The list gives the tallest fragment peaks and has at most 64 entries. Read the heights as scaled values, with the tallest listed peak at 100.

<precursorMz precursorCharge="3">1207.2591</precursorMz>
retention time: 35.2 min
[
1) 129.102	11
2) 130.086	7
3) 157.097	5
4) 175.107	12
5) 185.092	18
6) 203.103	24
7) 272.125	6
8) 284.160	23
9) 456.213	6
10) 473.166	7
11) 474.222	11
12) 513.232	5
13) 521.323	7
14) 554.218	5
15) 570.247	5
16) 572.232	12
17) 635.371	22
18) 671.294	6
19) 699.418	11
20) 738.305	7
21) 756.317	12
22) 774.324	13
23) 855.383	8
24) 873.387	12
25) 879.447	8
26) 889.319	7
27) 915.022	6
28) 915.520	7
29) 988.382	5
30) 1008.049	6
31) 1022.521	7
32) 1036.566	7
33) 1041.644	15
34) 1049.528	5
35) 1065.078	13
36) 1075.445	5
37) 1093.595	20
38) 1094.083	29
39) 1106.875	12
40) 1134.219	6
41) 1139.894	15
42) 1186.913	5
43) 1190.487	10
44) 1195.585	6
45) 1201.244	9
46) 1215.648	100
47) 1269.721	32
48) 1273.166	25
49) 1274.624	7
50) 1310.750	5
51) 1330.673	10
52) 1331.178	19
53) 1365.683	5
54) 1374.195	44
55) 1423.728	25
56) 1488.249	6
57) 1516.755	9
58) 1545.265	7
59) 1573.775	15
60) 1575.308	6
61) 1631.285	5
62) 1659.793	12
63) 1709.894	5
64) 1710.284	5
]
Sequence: TTVGDGGGEVSDDPFGGGGESSSGLKPMPSIRSLLQK
Estimated probability: 99%
PTMs: none; Elemental formula: C152H247N43O57S; Intensity explained: 82%; Cleavages seen: 20 of 36; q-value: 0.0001; Residues whose order the peaks leave open: P14-F15, G19-E20, S21-L25, P27-M28, P29-K37
Assignments: [(1215.648, "y24 2+"), (1374.195, "y27 2+"), (1269.721, "y11"), (1423.728, "y28 2+"), (1273.166, "y25 2+"), (203.103, "b2"), (284.160, "b3-H2O"), (635.371, "y11 2+"), (1093.595, "y22 2+"), (1331.178, "y26 2+ iso1"), (185.092, "b2-H2O"), (1573.775, "y32 2+"), (1139.894, "y35 3+"), (1041.644, "y9"), (1065.078, "y21 2+"), (774.324, "b9"), (1106.875, "y34 3+"), (175.107, "a2"), (1659.793, "y34 2+"), (873.387, "b10"), (756.317, "b9-H2O"), (699.418, "y12 2+"), (129.102, "y1-H2O"), (474.222, "b5"), (1330.673, "y26 2+"), (1190.487, "b13"), (1201.244, "precursor-H2O 3+"), (1516.755, "y30 2+"), (855.383, "b10-H2O"), (915.520, "y17 2+ iso1"), (1545.265, "y31 2+"), (130.086, "y1-NH3"), (1036.566, "y20 2+"), (521.323, "y9 2+"), (1008.049, "y19 2+"), (272.125, "internal VGD"), (915.022, "y17 2+"), (456.213, "b5-H2O"), (1488.249, "y29 2+"), (1075.445, "b12"), (1365.683, "y27-NH3 2+"), (157.097, "internal VG"), (513.232, "b6-H2O"), (570.247, "b7-H2O"), (1631.285, "y33 2+")]

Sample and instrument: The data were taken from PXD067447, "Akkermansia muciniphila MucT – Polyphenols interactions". The analysed material came from Akkermansia muciniphila ATCC BAA-835. Conditions of this sample: strain: MucT (ATCC BAA-835); material: cells; medium: basal medium; treatment: vehicle control; time: 21 h. Protease for the digest: trypsin. These are HCD spectra acquired on Orbitrap Exploris 480.